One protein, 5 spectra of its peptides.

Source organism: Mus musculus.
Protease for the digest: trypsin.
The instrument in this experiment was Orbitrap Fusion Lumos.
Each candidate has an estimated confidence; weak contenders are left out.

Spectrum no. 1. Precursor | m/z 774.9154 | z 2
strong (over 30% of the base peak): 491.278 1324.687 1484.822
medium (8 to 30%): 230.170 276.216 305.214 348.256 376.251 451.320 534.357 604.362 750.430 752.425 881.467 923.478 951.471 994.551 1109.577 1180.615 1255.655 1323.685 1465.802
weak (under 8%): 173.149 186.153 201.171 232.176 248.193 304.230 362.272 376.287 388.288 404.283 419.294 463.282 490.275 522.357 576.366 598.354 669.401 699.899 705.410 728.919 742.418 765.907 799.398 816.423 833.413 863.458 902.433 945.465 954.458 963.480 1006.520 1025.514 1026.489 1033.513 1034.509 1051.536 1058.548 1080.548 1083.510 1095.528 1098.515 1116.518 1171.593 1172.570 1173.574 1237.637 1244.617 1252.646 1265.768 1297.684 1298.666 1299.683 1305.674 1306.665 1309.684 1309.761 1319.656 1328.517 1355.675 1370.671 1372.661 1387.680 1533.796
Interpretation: (tmtpro)-ADLEW(diox)M(ox)K(tmtpro) 90%
Ions assigned:
305.214	whole tag
348.256	a1
376.251	b1
451.320	y1
463.282	a2
491.278	b2
534.357	y2-CH4SO
576.366	a3
598.354	y2
604.362	b3
752.425	y3-CH4SO
765.907	precursor-H2O^2
799.398	y3-NH3
816.423	y3
881.467	y4-CH4SO
923.478	a5
945.465	y4
951.471	b5
994.551	y5-CH4SO
1034.509	b6-CH4SO
1058.548	y5
1098.515	b6
1109.577	y6-CH4SO
1173.574	y6

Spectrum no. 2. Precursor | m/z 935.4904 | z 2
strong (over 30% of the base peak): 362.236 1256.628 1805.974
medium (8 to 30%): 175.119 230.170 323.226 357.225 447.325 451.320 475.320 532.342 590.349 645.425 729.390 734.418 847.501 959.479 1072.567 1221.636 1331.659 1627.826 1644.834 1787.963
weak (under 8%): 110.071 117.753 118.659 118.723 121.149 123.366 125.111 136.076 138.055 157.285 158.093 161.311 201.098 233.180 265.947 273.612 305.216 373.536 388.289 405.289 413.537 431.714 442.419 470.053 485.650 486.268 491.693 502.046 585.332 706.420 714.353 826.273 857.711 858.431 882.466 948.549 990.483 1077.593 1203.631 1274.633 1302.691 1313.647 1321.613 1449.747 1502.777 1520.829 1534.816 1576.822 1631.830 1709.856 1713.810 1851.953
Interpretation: (tmtpro)-GIGW(ox)LTEGSVEVM(ox)R 90%
Ions assigned:
158.093	y1-NH3
175.119	y1
305.216	whole tag
357.225	y3-CH4SO
362.236	b1
447.325	a2
475.320	b2
486.268	y4-CH4SO
532.342	b3
585.332	y5-CH4SO
706.420	a4
729.390	y7-CH4SO
734.418	b4
847.501	b5
858.431	y8-CH4SO
948.549	b6
959.479	y9-CH4SO
1072.567	y10-CH4SO
1077.593	b7
1203.631	b9-H2O
1221.636	b9
1274.633	y11-CH4SO
1302.691	b10-H2O
1321.613	y11-NH3
1331.659	y12-CH4SO
1449.747	b11

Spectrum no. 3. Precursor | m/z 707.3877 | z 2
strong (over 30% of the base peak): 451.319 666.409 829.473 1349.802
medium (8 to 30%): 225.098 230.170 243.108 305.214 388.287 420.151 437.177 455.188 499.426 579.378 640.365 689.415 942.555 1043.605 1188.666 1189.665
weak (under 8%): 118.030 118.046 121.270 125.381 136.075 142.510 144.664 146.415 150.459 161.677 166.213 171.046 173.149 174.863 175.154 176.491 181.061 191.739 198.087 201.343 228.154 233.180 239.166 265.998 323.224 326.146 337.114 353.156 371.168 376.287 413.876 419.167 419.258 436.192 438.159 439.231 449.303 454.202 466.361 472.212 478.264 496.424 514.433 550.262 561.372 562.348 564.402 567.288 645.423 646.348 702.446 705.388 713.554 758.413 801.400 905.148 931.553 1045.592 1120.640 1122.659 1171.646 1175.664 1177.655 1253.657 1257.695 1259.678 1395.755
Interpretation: QNQTLYSQK(tmtpro) 99%
Ions assigned:
136.075	immonium Y
225.098	b2-H2O
243.108	b2
305.214	whole tag
353.156	b3-H2O
371.168	b3
451.319	y1
454.202	b4-H2O
455.188	b4-NH3
472.212	b4
562.348	y2-NH3
567.288	b5-H2O
579.378	y2
666.409	y3
829.473	y4
942.555	y5
1043.605	y6

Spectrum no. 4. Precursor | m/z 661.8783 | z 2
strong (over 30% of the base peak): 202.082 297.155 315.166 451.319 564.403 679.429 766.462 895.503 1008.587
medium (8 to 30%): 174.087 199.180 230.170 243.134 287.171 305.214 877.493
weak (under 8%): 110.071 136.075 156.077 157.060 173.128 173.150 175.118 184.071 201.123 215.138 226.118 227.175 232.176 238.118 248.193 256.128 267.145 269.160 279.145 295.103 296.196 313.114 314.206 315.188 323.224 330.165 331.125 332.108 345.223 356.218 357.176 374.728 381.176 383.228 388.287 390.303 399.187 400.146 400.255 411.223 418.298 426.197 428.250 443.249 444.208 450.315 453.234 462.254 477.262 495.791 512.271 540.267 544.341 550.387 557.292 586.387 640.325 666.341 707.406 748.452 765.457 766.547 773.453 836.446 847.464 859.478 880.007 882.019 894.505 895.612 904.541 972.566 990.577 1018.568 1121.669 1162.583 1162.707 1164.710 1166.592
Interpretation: NSLIESDLK(tmtpro) 99%
Ions assigned:
173.128	internal SL-CO
174.087	a2
184.071	b2-H2O
199.180	internal LI-CO
201.123	internal SL
202.082	b2
215.138	internal IE-CO
227.175	internal LI
243.134	internal IE
287.171	a3
296.196	internal SLI-H2O
297.155	b3-H2O
305.214	whole tag
314.206	internal SLI
315.166	b3
330.165	internal IES
332.108	internal ESD
356.218	internal LIE
374.728	y4-H2O^2
400.255	a4
411.223	b4-NH3
428.250	b4
443.249	internal SLIE
451.319	y1
495.791	y6-H2O^2
540.267	b5-NH3
557.292	b5
564.403	y2
679.429	y3
748.452	y4-H2O
766.462	y4
877.493	y5-H2O
895.503	y5
990.577	y6-H2O
1008.587	y6
1121.669	y7

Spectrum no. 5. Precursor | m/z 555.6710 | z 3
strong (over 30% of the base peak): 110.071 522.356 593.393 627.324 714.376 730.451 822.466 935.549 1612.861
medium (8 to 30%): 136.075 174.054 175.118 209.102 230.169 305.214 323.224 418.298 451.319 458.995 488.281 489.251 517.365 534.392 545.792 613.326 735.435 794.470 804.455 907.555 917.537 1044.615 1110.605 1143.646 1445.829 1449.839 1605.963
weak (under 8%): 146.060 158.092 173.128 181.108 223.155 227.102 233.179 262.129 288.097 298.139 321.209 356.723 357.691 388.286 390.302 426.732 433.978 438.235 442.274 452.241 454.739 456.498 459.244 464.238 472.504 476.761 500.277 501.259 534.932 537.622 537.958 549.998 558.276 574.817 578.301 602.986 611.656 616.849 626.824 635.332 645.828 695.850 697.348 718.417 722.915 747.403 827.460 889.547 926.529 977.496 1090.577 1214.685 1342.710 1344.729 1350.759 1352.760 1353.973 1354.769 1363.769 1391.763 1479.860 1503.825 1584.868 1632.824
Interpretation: (tmtpro)-LVW(diox)SIHAAK(tmtpro) 90%
Ions assigned:
110.071	immonium H
181.108	internal HA-CO
209.102	internal HA
305.214	whole tag
390.302	a1
418.298	b1
451.319	y1
517.365	b2
522.356	y2
549.998	precursor-NH3^3
574.817	y7^2
593.393	y3
730.451	y4
735.435	b3
794.470	a4
804.455	b4-H2O
822.466	b4
907.555	a5
917.537	b5-H2O
935.549	b5
1143.646	b7
1214.685	b8

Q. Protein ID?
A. Nebulin (Neb, A0A571BF58).